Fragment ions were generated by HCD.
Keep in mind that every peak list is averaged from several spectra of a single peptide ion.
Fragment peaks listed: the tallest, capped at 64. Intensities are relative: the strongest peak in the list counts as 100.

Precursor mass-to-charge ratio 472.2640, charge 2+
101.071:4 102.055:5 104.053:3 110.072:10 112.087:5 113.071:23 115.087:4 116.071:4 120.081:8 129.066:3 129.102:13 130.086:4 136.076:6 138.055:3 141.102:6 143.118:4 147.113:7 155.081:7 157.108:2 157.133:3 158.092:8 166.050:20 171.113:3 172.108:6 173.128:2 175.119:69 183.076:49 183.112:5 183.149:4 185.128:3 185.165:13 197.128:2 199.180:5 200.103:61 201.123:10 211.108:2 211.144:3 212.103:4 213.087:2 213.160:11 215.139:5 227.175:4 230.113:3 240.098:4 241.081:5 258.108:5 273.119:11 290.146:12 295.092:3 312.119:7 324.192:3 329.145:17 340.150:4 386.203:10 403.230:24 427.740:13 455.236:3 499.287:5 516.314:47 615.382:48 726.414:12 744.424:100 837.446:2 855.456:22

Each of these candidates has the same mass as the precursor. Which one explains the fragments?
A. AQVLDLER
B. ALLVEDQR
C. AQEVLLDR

C

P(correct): 99%
Assigned peaks: y(1) at 175.119, y(2) at 290.146, y(3) at 403.230, y(4) at 516.314, y(5) at 615.382, y(6) at 744.424, b(2) at 200.103, b(3) at 329.145, y(1)-H2O at 157.108, y(1)-NH3 at 158.092, y(2)-NH3 at 273.119, y(3)-NH3 at 386.203, y(4)-NH3 at 499.287, y(6)-H2O at 726.414, y(7)-NH3 at 855.456, y(7)-H2O++ at 427.740, b(2)-NH3 at 183.076, b(3)-NH3 at 312.119, a(2) at 172.108, int VL-CO at 185.165, int LL-CO at 199.180, int VL at 213.160, int LL at 227.175, int QE-CO at 230.113, int QE-H2O at 240.098, int QE at 258.108, imm. Q at 101.071, imm. E at 102.055, imm. R-NH3 at 112.087